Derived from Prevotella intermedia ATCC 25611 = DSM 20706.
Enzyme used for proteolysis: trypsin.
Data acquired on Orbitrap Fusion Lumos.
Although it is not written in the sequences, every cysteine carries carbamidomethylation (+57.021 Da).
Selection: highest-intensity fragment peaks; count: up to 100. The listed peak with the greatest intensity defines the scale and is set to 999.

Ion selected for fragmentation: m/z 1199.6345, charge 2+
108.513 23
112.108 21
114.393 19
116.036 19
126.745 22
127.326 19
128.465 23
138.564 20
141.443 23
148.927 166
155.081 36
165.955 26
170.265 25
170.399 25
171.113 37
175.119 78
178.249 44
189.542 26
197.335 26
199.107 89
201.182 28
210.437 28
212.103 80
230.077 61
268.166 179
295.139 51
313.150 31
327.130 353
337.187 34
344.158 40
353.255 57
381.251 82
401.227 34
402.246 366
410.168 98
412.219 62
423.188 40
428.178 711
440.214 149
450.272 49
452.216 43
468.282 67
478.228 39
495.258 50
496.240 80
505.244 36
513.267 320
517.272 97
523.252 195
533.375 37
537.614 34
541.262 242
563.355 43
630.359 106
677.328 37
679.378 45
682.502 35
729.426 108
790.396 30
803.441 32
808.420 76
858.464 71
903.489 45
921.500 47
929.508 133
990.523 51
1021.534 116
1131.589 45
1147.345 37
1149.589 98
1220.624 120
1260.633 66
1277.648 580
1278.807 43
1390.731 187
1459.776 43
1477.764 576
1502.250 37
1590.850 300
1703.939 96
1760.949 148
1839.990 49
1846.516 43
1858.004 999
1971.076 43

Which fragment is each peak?
155.081: int PG | 171.113: a2 | 175.119: y1 | 199.107: b2 | 212.103: int PN | 230.077: int ND | 268.166: int LPG | 295.139: b3-H2O | 313.150: b3 | 327.130: int PND | 381.251: int LPGL | 402.246: y3 | 410.168: b4-H2O | 428.178: b4 | 440.214: int PNDL | 468.282: int PGLLS | 513.267: a5 | 517.272: y4 | 523.252: b5-H2O | 541.262: b5 | 630.359: y5 | 677.328: b7-H2O | 729.426: y6 | 808.420: b8 | 858.464: y7 | 903.489: b9-H2O | 921.500: b9 | 929.508: y17 2+ | 990.523: b10-H2O | 1021.534: y8 | 1149.589: y9 | 1220.624: y10 | 1260.633: y11-NH3 | 1277.648: y11 | 1390.731: y12 | 1477.764: y13 | 1590.850: y14 | 1703.939: y15 | 1760.949: y16 | 1839.990: y17-H2O | 1858.004: y17 | 1971.076: y18

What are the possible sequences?
TPNDLPGLLSLGAQYEVLDNLR [99%]